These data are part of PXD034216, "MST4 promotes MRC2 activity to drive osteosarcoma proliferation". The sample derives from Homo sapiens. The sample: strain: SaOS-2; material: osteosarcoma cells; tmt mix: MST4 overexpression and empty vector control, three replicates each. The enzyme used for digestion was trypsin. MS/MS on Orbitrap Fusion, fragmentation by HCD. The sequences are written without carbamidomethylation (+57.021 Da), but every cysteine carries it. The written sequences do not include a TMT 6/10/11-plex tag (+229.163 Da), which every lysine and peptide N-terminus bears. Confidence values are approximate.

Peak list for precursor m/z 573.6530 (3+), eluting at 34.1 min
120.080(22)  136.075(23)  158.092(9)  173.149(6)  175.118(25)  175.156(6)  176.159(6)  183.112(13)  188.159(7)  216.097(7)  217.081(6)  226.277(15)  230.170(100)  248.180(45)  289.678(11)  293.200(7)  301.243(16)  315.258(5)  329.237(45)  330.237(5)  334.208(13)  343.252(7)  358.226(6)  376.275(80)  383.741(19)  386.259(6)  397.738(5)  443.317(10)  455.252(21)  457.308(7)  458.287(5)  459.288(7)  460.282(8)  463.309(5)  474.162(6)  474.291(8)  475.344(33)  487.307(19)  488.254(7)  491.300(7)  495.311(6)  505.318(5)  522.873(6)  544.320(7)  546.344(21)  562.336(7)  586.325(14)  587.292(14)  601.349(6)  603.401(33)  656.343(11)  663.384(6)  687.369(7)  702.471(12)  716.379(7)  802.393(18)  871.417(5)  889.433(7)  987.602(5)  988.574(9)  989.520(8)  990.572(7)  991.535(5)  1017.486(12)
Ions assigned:
y1 +K 376.275
y2 +V 475.344
y3 +Q 603.401
y4 +V 702.471
y6++ +SQ 459.288
b1 +V 329.237
b3 +PC 586.325
b4 +T 687.369
b5 +D 802.393
b6 +S 889.433
b7 +Q 1017.486
b6-H2O 871.417
a1 301.243
internal PCTD 474.162
tag ion 230.170
Top hit: VPCTDSQVQVK
Assignment confidence: very high
Intensity explained: 44% | Cleavages seen: 9 of 10 | Source protein: ZZ-type zinc finger-containing protein 3 (ZZZ3, Q8IYH5) | Protein's organism: Homo sapiens